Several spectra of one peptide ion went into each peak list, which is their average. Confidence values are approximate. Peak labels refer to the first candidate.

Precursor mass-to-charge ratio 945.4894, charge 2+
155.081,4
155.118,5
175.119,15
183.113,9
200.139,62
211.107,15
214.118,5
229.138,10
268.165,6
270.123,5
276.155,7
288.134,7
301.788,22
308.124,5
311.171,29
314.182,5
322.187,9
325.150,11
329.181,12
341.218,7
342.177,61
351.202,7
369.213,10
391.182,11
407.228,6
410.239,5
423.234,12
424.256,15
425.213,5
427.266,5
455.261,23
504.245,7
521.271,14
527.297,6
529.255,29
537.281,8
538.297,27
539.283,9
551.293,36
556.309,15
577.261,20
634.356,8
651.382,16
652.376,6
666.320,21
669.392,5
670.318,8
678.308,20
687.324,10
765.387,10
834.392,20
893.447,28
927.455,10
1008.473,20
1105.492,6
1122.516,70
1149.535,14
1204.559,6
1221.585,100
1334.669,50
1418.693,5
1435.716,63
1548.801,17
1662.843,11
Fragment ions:
1221.585,y10
1122.516,y9
1435.716,y12
200.139,a2
342.177,b3
1334.669,y11
551.293,y4
311.171,NLT-H2O internal
893.447,y7
538.297,b5-H2O
455.261,b4
666.320,y5
1008.473,y8
1548.801,y13
651.382,b6-H2O
211.107,b2-NH3
556.309,b5
175.119,y1
329.181,NLT internal
423.234,y3
325.150,b3-NH3
1662.843,y14
765.387,y6
539.283,b5-NH3
322.187,y2
341.218,LNL internal
1105.492,y9-NH3
1204.559,y10-NH3
652.376,b6-H2O isotope
314.182,a3
669.392,b6
1418.693,y12-NH3
427.266,a4
214.118,VN internal
Plausible peptides: {"NLNLTIVNDQVDQTFR": 0.99}
Chemical formula: C81H132N24O28; Bond coverage: 14 of 15; Protein match: Phosphoglucomutase (pgm, P36938); Position in protein: 252-267; Protein's organism: Escherichia coli; Stretches of unproven order: N1-L2

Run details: Species of origin: Escherichia coli. Fragmentation | HCD.